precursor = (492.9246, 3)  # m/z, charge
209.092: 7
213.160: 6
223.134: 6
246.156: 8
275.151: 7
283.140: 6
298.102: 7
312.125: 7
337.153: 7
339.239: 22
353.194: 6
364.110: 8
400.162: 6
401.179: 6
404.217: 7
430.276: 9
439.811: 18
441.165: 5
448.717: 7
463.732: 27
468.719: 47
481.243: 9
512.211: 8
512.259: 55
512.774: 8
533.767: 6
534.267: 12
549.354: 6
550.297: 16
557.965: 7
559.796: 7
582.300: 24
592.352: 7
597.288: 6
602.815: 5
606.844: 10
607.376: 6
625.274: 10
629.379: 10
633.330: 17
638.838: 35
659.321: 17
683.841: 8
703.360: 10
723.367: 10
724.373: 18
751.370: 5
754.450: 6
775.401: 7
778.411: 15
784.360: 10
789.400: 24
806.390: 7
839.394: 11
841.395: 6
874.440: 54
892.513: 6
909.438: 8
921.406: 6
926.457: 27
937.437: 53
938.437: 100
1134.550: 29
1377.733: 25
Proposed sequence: AELPKPGEM(+15.99)SFVR (confidence 0.99)
Molecular formula: C65H105N17O20S
Theoretical neutral mass: 1475.7443 Da
Precursor mass error: +5.2 ppm
Share of listed intensity explained: 30%
Backbone bonds with an ion: 7 of 12
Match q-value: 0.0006
Protein: UTP--glucose-1-phosphate uridylyltransferase (CCNA_03752, A0A0H3CCD6)
Position in protein: 99-111
Organism: Caulobacter vibrioides
Neutral mass: 1475.752 Da
Order not fixed by the main ion series: E8-R13
Annotation: int(LPK) = 339.239 | y9++ = 533.767 | y10-CH4SO++ = 550.297 | y10++ = 582.300 | y11++ = 638.838 | y12++ = 703.360 | y6 = 784.360 | y7 = 841.395 | y8-CH4SO = 874.440 | y8-NH3 = 921.406 | y8 = 938.437

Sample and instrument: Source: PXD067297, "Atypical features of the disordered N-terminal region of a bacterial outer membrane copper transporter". Sample: Caulobacter vibrioides NA1000. Sample details: strain: NA1000; medium: PYE. Proteins were cut into peptides with trypsin. Instrument: timsTOF Pro.